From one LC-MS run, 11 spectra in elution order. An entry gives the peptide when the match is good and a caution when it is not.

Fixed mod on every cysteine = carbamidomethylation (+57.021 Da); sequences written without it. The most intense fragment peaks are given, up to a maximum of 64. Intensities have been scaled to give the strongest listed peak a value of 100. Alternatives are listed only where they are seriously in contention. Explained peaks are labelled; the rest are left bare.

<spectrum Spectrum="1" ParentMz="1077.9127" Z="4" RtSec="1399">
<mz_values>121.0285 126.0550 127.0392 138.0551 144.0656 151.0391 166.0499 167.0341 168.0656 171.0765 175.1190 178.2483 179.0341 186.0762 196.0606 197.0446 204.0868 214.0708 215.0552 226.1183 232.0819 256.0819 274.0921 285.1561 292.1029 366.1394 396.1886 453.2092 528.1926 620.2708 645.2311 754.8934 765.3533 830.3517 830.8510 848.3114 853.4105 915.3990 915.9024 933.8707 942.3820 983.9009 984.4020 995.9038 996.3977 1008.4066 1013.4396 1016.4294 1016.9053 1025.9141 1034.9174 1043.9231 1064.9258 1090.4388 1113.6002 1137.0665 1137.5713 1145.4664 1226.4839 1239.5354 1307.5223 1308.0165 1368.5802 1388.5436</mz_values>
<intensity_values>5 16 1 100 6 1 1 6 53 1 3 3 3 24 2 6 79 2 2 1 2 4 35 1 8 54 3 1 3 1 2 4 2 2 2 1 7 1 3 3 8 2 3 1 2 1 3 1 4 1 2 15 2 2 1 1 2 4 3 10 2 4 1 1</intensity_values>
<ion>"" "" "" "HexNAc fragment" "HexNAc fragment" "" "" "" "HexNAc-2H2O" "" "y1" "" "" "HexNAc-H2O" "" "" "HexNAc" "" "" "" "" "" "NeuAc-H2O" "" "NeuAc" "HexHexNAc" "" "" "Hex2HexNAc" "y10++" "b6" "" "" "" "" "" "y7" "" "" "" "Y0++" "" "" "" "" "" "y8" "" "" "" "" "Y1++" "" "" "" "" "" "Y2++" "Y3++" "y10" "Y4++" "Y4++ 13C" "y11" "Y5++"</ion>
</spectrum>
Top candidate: GPNCSEPECPGNCHLR carrying about 2425 Da of N-glycan of unsettled composition [90%]

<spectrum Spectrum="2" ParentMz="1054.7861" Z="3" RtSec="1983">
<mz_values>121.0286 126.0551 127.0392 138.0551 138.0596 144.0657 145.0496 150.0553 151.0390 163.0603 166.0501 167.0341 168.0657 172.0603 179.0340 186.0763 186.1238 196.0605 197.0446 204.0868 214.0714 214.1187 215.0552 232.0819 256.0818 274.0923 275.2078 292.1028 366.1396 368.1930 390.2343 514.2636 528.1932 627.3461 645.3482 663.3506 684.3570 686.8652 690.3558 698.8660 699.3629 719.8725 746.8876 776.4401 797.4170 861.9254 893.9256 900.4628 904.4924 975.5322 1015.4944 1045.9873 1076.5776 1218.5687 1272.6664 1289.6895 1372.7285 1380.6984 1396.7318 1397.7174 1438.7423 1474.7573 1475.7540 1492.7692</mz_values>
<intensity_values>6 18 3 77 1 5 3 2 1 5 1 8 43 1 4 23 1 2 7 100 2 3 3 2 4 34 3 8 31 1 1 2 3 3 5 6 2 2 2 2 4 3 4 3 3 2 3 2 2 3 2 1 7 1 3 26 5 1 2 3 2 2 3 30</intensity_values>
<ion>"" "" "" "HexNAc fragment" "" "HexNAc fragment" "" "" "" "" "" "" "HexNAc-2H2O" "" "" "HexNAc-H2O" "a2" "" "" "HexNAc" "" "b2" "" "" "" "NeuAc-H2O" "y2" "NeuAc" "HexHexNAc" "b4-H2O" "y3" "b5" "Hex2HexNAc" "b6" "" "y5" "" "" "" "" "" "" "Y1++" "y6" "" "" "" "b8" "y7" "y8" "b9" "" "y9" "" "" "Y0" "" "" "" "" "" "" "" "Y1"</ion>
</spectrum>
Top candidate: N(HexNAc3Hex6NeuAc1)VTAQICIDKK [90%]
Calculated mass: 3161.3314 Da; Explained intensity: 77%; Cleavages seen: 7 of 10; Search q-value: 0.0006

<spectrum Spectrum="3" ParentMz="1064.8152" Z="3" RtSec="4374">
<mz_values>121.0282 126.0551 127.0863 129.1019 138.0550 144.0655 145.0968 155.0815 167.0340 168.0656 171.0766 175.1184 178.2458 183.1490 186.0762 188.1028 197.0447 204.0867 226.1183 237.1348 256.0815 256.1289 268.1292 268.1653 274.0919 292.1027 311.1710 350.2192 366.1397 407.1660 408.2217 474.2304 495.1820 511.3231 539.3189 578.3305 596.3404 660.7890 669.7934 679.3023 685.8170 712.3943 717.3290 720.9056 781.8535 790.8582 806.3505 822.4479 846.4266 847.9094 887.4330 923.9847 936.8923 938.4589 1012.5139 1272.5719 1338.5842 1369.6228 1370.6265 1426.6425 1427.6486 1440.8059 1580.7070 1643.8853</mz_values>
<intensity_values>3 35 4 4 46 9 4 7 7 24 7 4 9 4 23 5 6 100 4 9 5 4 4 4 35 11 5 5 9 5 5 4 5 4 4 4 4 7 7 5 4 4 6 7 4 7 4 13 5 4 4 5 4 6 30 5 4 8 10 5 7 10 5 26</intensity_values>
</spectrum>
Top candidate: unknown

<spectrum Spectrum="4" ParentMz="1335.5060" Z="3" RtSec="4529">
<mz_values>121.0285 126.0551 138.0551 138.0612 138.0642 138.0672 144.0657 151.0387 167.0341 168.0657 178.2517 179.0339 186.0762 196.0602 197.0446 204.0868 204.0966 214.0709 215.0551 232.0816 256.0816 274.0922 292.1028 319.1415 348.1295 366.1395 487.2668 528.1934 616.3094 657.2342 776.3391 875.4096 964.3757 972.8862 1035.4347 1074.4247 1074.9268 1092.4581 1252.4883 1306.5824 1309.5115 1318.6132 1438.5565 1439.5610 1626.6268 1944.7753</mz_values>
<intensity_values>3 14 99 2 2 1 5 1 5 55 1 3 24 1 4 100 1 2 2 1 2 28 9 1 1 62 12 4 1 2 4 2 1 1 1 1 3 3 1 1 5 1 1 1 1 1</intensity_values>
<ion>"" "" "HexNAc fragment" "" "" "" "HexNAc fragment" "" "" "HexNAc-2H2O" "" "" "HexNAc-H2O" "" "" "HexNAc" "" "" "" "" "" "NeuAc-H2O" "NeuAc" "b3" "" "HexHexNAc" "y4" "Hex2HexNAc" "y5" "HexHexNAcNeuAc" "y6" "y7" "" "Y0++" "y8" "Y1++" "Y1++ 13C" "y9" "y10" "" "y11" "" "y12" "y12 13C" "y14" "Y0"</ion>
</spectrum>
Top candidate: GNFSTEGCGCVCEPGWK carrying about 2060 Da of N-glycan of unsettled composition [90%]

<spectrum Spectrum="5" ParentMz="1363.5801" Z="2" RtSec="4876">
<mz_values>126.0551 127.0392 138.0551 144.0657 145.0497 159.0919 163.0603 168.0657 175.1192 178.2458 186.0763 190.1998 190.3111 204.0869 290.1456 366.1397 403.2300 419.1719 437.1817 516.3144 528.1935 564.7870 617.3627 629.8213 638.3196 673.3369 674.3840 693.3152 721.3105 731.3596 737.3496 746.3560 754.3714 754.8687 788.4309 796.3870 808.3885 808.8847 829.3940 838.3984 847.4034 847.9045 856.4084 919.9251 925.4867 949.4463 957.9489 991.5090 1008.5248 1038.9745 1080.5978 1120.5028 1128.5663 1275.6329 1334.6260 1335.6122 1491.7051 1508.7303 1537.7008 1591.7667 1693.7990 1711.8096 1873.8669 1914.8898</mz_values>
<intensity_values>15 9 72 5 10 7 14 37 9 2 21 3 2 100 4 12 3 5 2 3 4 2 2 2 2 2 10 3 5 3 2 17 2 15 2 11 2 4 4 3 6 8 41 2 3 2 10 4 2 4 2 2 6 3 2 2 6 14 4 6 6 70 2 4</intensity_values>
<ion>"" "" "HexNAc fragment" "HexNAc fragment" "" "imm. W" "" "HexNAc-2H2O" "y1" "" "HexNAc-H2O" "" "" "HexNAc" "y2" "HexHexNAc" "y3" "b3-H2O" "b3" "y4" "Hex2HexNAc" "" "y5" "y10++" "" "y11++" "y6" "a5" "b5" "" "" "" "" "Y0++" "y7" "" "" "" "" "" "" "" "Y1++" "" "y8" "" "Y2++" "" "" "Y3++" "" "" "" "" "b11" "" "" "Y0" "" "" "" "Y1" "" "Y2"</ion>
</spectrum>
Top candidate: YSWFHN(HexNAc2Hex5)GTLLDR picked at isotope +1 [90%]
Calculated mass: 2724.1437 Da; Explained intensity: 74%; Cleavages seen: 11 of 11; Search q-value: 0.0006

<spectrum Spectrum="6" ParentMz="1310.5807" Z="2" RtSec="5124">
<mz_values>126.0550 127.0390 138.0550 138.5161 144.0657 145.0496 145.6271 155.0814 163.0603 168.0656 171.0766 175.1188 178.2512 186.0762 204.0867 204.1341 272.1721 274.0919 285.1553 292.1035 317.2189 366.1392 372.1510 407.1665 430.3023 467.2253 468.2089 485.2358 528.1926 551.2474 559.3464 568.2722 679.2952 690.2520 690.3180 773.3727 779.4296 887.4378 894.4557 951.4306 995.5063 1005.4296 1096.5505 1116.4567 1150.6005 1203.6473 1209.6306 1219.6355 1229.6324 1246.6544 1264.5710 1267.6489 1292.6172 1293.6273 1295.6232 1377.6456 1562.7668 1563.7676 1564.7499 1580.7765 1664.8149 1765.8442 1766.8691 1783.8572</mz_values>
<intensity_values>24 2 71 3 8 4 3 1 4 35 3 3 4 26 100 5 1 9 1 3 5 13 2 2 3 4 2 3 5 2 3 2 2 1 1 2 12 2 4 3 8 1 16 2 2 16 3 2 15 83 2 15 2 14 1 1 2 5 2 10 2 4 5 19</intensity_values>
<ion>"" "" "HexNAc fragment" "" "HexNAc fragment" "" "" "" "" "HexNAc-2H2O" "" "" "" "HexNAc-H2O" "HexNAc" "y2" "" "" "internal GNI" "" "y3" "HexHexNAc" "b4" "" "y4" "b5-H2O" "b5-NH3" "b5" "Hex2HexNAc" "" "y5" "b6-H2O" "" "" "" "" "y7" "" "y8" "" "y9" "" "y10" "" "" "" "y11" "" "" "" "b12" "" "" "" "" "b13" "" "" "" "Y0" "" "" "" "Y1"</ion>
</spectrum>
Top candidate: EAGNITTDGYEILGK plus an N-glycan near 1038 Da; its composition is open, taking the precursor as the M+1 isotope peak [90%]

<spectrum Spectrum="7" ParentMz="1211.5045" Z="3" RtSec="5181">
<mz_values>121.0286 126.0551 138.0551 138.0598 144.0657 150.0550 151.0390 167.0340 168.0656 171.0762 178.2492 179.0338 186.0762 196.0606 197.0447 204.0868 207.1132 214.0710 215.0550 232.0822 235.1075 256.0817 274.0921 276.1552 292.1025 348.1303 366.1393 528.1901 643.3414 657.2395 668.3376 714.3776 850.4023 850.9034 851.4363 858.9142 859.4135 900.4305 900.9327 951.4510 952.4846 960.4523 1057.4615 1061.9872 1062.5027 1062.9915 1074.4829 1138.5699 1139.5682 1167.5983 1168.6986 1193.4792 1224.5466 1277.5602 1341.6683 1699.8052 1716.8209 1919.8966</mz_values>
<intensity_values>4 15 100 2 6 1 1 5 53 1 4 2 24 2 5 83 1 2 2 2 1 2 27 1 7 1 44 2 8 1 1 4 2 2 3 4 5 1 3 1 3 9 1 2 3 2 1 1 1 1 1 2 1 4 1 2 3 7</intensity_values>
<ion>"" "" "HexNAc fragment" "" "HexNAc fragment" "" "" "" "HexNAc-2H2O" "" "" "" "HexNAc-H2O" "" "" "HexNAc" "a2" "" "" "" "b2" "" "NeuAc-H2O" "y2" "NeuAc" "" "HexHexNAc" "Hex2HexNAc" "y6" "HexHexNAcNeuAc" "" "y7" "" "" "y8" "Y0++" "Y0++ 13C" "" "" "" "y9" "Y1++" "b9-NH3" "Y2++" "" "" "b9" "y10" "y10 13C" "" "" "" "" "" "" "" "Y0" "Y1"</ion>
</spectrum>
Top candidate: SFMVN(HexNAc4Hex5NeuAc1)WTHAPGNVEK picked at isotope +2 [90%]
Calculated mass: 3629.4860 Da; Explained intensity: 84%; Cleavages seen: 7 of 14; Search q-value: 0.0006

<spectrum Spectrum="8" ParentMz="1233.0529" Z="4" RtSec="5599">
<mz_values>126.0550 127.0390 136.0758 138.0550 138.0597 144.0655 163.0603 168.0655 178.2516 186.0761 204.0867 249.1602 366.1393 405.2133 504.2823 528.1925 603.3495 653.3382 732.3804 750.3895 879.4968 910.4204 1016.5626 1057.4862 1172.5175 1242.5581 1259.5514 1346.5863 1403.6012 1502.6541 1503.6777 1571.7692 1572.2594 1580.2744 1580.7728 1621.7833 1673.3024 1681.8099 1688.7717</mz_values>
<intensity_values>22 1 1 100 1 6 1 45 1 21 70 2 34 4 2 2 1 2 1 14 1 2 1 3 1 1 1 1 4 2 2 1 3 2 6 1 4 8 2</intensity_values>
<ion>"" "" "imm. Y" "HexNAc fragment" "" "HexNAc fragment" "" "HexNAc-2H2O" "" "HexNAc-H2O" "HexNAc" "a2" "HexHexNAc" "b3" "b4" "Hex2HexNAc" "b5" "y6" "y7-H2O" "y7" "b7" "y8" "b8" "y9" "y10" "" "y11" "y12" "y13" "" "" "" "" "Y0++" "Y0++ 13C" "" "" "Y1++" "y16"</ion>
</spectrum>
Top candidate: YIQVVYLHNNNISVVGSSDFCPPGHNTK with an N-glycan of about 1769 Da, composition not settled, taking the precursor as the M+1 isotope peak [90%]

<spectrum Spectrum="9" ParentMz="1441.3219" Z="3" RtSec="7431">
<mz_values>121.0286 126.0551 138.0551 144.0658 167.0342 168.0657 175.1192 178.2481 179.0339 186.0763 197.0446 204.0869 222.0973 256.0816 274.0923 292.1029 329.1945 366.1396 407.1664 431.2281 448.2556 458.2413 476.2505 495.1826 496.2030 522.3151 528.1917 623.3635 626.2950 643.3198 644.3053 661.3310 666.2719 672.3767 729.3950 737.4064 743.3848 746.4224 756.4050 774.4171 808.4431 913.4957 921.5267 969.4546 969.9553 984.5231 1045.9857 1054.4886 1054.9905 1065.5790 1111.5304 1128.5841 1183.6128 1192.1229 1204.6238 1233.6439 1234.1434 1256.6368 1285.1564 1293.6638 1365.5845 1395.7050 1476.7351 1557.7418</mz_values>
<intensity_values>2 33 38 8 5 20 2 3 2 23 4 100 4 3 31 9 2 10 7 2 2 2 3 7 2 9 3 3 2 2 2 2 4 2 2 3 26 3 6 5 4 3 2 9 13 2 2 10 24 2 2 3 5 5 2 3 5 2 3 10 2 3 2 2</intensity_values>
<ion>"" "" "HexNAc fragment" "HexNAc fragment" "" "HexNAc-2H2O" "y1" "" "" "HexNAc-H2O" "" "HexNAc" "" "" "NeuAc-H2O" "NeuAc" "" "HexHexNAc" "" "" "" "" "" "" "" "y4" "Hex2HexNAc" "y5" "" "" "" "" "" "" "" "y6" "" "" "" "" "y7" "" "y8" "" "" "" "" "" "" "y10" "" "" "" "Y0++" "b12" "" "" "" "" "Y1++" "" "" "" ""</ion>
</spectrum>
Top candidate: LGLSFNSISAVDNGSLANTPHLR carrying about 1939 Da of N-glycan of unsettled composition [90%]

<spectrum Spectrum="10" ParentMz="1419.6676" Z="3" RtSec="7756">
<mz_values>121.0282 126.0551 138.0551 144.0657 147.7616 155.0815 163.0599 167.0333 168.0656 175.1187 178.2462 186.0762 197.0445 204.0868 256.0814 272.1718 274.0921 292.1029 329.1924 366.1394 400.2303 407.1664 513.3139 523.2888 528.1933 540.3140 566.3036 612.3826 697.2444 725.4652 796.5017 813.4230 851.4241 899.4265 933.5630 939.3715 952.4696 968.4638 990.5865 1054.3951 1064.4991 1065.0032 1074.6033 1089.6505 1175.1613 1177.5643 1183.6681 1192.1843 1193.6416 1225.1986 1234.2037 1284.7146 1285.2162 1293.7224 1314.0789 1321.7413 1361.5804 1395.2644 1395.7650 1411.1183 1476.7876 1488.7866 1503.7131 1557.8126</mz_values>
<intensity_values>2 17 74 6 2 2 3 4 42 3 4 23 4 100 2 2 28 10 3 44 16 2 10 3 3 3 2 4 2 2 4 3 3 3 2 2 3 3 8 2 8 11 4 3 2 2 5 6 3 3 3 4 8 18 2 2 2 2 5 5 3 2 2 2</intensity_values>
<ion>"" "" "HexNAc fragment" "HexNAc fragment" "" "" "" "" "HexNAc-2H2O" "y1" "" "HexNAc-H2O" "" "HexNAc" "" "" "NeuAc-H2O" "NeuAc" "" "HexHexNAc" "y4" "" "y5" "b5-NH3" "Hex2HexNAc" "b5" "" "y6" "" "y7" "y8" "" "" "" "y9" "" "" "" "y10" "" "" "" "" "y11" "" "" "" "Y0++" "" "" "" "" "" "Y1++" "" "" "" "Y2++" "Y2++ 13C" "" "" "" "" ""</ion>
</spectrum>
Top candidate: QLINALQIN(HexNAc3Hex6NeuAc1)NTAVGHALVLPAGR picked at isotope +1 [90%]
Calculated mass: 4255.0000 Da; Explained intensity: 74%; Cleavages seen: 10 of 22; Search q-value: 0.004

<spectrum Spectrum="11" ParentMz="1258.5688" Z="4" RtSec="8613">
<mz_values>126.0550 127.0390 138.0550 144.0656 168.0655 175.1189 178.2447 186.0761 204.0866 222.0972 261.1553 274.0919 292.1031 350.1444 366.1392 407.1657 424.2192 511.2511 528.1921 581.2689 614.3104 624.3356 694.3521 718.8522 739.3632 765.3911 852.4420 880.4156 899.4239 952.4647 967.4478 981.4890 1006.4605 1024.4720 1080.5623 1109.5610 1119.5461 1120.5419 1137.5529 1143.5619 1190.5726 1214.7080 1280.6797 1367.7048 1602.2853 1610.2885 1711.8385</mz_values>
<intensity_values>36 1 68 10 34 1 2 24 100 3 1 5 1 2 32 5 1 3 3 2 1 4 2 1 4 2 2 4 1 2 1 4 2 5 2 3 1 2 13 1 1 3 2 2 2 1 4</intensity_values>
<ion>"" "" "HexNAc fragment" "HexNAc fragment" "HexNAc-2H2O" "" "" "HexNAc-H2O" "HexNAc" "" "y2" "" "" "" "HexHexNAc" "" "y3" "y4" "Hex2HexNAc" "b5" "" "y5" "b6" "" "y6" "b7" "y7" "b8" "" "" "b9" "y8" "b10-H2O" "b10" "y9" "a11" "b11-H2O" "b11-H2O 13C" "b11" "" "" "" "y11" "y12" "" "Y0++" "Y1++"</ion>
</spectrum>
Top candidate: LSHNELADSGIPGNSFNVSSLVELDLSYNK plus an N-glycan near 1810 Da; its composition is open, taking the precursor as the M+2 isotope peak [90%]

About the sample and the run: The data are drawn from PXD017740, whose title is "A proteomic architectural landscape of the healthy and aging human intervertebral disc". organism=Homo sapiens. Spatial proteomics of human lumbar intervertebral discs from a young and an aged cadaver, sampling 11 locations (outer and inner annulus fibrosus, nucleus pulposus and transition zone) across three disc levels to build a reference proteome and describe age-related changes. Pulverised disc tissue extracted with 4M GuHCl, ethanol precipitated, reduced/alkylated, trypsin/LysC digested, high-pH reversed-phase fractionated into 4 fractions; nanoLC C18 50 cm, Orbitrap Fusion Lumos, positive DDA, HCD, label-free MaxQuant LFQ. Conditions of this sample: material: intervertebral disc; extract: 4M guanidine hydrochloride extract, tryptic peptides; fraction: high pH reversed-phase fraction 2. The digesting enzyme was trypsin. Fragmentation: HCD; instrument: Orbitrap Fusion Lumos.